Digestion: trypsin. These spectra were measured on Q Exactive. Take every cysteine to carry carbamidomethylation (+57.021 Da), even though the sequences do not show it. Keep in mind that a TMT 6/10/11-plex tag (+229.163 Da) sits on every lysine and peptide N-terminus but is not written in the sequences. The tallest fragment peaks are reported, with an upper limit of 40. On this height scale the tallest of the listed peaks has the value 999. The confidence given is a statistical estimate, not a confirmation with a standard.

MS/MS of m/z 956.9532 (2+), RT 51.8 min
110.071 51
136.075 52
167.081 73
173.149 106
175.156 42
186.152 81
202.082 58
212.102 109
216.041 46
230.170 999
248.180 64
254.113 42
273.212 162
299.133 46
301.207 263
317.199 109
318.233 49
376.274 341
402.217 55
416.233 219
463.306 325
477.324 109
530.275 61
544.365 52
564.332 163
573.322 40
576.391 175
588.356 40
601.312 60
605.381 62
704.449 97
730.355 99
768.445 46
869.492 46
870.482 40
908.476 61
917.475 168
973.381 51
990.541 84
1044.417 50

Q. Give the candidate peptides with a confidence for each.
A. ADGGAEY[Phospho]ATYQTK (good)

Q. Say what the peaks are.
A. 376.274 [y1+] | 477.324 [y2+] | 605.381 [y3+] | 768.445 [y4+] | 869.492 [y5+] | 301.207 [b1+] | 416.233 [b2+] | 530.275 [b4+] | 601.312 [b5+] | 730.355 [b6+] | 973.381 [b7+] | 1044.417 [b8+] | 588.356 [y3-NH3+] | 273.212 [a1+] | 573.322 [a5+] | 136.075 [imm(Y)] | 216.041 [imm(Y(ph))] | 230.170 [intact tag]